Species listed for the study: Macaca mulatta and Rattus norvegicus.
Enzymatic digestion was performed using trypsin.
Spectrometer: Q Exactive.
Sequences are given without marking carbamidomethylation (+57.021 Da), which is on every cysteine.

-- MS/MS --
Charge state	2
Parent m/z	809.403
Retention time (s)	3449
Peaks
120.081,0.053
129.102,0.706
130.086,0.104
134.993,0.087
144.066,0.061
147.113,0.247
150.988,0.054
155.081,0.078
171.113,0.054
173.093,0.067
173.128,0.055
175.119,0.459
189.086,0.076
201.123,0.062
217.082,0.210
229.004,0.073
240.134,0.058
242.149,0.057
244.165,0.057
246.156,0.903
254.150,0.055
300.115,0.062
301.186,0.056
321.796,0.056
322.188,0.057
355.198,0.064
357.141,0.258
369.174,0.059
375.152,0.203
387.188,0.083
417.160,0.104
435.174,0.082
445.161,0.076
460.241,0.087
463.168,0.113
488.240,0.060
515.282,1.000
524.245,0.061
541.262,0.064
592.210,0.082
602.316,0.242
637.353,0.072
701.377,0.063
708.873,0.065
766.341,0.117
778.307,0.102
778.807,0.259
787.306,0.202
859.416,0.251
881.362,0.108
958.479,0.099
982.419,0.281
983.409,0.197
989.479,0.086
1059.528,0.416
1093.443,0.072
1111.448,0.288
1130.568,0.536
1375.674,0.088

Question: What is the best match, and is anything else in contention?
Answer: TDTGIATVEQSPPSSK (99%)

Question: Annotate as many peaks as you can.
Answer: y5 (515.282) | y1-H2O (129.102) | y11 (1130.568) | y10 (1059.528) | b4-H2O (357.141) | y8 (859.416) | y1 (147.113) | y6 (602.316) | b2 (217.082) | b4 (375.152) | y1-NH3 (130.086) | y9 (958.479) | a5 (460.241) | internal DTGI (387.188) | a2 (189.086) | b6-H2O (541.262) | b3-H2O (300.115) | b5 (488.240) | internal GIA (242.149)

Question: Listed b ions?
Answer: b2, b4 and b5.

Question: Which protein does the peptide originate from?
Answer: Biorientation of chromosomes in cell division 1 like 1 (BOD1L1, A0A1D5QXB9, Macaca mulatta), residues 2892 to 2907.

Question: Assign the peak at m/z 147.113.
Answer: Peak at m/z 147.113, assigned y1: the last residue (K), charge 1+.

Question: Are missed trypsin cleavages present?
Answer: Zero missed sites.